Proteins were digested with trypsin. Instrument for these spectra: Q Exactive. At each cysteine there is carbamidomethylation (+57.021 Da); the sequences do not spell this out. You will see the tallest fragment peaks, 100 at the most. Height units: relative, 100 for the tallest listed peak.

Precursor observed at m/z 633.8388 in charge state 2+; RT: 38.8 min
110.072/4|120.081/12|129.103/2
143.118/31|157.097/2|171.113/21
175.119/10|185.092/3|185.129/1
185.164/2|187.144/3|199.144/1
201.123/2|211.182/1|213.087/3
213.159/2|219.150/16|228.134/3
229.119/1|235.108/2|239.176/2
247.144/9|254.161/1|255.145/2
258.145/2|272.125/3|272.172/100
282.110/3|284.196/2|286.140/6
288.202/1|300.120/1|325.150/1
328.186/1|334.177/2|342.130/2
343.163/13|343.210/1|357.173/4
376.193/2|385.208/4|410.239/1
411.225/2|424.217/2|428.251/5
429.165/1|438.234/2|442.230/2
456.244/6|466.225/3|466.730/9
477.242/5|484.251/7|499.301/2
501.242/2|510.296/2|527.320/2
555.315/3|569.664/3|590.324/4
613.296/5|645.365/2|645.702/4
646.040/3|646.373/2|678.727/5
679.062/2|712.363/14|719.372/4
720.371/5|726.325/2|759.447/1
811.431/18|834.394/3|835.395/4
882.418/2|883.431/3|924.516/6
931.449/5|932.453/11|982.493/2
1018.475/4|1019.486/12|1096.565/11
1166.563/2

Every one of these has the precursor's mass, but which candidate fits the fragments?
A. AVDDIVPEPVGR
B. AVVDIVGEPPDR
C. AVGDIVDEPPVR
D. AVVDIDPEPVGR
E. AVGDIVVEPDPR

Answer: E
Tally of matched b and y ions: 4 for A, 6 for B, 10 for C, 4 for D and 13 for E.

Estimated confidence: 99%
Identified fragments:
175.119,y1
272.172,y2
484.251,y4
613.296,y5
712.363,y6
811.431,y7
924.516,y8
1096.565,y10
171.113,b2
228.134,b3
343.163,b4
456.244,b5
555.315,b6
254.161,y2-H2O
255.145,y2-NH3
325.150,b4-H2O
438.234,b5-H2O
143.118,a2
428.251,a5
527.320,a6
129.103,internal VG-CO
157.097,internal VG
185.092,internal PD-CO
185.164,internal IV-CO
199.144,internal VV
201.123,internal DI-CO
213.087,internal PD
213.159,internal IV
229.119,internal DI
272.125,internal VGD
286.140,internal GDI
328.186,internal DIV
342.130,internal EPD
385.208,internal VGDI
Likely also present: VFSPDELTSNR, 2+, precursor 632.81. Ions: b2 247.144, b3 334.177, y3 376.193, y4 477.242, y5 590.324, y6 719.372, y7 834.394, y8 931.449, y9 1018.475